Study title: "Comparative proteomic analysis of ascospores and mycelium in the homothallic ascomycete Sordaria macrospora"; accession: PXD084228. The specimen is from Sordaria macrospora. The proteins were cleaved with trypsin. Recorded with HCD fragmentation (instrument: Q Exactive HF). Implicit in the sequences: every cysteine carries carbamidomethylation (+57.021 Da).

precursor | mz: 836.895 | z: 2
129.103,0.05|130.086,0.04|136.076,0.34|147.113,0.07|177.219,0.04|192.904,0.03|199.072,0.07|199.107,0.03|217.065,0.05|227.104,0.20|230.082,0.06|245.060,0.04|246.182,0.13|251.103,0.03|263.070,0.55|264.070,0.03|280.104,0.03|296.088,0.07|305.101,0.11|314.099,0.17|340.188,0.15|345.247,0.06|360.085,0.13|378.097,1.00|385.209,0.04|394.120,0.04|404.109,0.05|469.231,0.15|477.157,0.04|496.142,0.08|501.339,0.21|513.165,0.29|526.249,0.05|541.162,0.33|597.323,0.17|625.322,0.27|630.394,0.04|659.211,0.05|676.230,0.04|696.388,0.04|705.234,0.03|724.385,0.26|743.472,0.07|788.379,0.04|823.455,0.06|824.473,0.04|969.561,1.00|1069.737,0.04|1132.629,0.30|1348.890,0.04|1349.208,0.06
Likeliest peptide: M[+15.9949]DDYYPELEGVVVK
Estimated confidence: 99%
Competing matches: none in contention
Mods: oxidation on M1; Bond coverage: 9 of 13; From protein: Dihydroneopterin aldolase/epimerase domain-containing protein (SMACR_04808, A0A8S8ZRG6); Residues: 223-236; Protein's organism: Sordaria macrospora; Precursor neutral mass: 1671.775 Da
Explained peaks: 147.113 (y1) | 246.182 (y2) | 345.247 (y3) | 501.339 (y5) | 743.472 (y7) | 969.561 (y9) | 1132.629 (y10) | 263.070 (b2) | 378.097 (b3) | 541.162 (b4) | 129.103 (y1-H2O) | 130.086 (y1-NH3) | 199.072 (b2-CH4SO) | 245.060 (b2-H2O) | 314.099 (b3-CH4SO) | 360.085 (b3-H2O) | 513.165 (a4) | 199.107 (internal PE-CO) | 227.104 (internal PE) | 340.188 (internal PEL) | 385.209 (internal EGVV) | 469.231 (internal PELE) | 526.249 (internal PELEG) | 625.322 (internal PELEGV) | 136.076 (imm(Y))